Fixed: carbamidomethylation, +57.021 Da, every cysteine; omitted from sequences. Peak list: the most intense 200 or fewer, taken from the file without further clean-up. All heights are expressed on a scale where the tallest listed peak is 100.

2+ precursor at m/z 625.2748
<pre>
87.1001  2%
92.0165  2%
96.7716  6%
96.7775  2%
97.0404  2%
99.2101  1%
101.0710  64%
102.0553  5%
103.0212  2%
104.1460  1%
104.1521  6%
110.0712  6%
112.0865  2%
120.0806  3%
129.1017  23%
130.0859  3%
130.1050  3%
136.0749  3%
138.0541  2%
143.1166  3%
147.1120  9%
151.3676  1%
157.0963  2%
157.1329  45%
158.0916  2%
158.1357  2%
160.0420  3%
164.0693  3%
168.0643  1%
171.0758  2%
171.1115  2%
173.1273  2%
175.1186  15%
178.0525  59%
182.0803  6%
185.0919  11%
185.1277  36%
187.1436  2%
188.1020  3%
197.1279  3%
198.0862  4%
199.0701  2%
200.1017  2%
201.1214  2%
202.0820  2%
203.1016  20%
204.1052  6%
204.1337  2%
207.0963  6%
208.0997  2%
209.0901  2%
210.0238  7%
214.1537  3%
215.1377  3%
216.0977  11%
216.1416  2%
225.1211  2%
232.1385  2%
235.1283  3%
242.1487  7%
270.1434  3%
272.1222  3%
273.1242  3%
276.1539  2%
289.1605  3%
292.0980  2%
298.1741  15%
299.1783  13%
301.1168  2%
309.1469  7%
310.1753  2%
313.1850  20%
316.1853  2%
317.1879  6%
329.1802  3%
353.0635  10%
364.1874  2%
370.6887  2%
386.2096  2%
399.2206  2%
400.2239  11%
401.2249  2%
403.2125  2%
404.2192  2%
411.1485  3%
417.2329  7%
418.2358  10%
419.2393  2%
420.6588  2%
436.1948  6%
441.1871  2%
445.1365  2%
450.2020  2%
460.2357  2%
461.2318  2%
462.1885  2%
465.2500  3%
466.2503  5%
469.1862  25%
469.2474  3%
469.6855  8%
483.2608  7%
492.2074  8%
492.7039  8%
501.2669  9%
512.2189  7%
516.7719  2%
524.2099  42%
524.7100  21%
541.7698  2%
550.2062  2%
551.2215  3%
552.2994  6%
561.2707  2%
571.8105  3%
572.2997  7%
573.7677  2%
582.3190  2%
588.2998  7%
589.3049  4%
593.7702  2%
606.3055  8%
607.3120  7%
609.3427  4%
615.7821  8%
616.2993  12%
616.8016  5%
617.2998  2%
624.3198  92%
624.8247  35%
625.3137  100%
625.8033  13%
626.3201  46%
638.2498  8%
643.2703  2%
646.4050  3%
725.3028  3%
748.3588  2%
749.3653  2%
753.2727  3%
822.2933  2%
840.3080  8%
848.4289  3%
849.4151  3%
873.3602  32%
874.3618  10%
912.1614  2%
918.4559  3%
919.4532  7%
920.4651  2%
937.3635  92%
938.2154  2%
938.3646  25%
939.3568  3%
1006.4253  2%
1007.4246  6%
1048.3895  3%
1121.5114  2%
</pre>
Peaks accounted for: 175.12 -> y1 +R | 232.14 -> y2 +G | 289.16 -> y3 +G | 436.19 -> y4 +M(+15.99) | 551.22 -> y5 +D | 638.25 -> y6 +S | 753.27 -> y7 +D | 840.31 -> y8 +S | 420.66 -> y8^2 | 937.36 -> y9 +P | 469.19 -> y9^2 | 185.13 -> b2 +AI | 313.19 -> b3 +Q | 158.09 -> y1-17 | 822.29 -> y8-18 | 873.36 -> y9-64 | 1048.39 -> y10-17 | 524.21 -> y10-18^2 | 157.13 -> a2 | 101.07 -> immonium Q | 112.09 -> immonium R-17 | 158.14 -> a2 13C | 469.69 -> y9^2 13C | 524.71 -> y10-18^2 13C | 874.36 -> y9-64 13C | 938.36 -> y9 13C
Sequence: AIQPSDSDM(+15.99)GGR - firm
Modified residues: oxidation on M9
Molecular formula: C48H80N16O21S
Backbone bonds with an ion: 10 of 11
Precursor neutral mass: 1248.535 Da
Specificity: one end was not made by the enzyme
Order not shown by the fragments: A1-I2

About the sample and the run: For digestion, trypsin was used. Run on Q Exactive, fragmented with HCD.